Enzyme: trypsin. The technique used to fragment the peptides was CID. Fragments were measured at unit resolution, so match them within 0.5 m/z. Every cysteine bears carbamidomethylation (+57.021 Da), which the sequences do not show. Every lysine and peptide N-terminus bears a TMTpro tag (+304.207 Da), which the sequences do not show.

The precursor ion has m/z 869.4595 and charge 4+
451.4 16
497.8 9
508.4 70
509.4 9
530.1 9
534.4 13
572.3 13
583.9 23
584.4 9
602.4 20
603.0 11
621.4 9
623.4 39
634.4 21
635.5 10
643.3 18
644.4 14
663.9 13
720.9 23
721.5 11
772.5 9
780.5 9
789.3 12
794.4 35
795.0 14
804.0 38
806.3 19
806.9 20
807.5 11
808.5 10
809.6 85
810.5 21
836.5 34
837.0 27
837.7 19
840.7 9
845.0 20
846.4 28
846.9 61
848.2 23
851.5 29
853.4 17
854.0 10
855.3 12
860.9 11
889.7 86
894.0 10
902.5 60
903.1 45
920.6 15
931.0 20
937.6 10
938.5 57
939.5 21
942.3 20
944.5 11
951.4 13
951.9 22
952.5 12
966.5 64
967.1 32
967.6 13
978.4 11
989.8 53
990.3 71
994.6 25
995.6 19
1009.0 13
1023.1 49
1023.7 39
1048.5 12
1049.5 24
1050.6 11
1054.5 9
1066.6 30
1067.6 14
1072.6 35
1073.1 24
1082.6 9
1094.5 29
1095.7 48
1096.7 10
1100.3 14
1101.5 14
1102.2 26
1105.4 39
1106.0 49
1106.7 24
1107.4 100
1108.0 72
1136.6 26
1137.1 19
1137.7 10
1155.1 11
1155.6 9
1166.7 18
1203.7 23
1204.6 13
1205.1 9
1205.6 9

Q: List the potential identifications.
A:
- KTQTVCNFTDGALVQHQEWDGK (confidence 0.99)

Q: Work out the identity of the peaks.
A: 889.7 -> b18³⁺; 809.6 -> y4; 508.4 -> y2; 966.5 -> b12²⁺; 902.5 -> b10²⁺; 938.5 -> y5; 1023.1 -> b13²⁺; 623.4 -> y3; 794.4 -> b8²⁺; 1072.6 -> b14²⁺; 836.5 -> y12²⁺; 1066.6 -> y6; 1136.6 -> b15²⁺; 1049.5 -> y6-NH3; 1203.7 -> y7; 583.9 -> b5²⁺; 720.9 -> b7²⁺; 939.5 -> y5+i; 810.5 -> y4+i; 845.0 -> b9²⁺; 1166.7 -> b5; 451.4 -> y1; 1067.6 -> y6+i; 1204.6 -> y7+i; 944.5 -> y14²⁺; 1155.1 -> y17²⁺; 1050.6 -> y6-NH3+i; 894.0 -> y13²⁺; 509.4 -> y2+i

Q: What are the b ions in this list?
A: b5, b7, b8, b9, b10, b12, b13, b14, b15 and b18.

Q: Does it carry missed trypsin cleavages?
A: 1 missed: after K1.

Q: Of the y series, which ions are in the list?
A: y1, y2, y3, y4, y5, y6, y7, y12, y13, y14 and y17.

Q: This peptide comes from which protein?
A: Fatty acid-binding protein 5 (FABP5, Q01469), residues 82 to 103.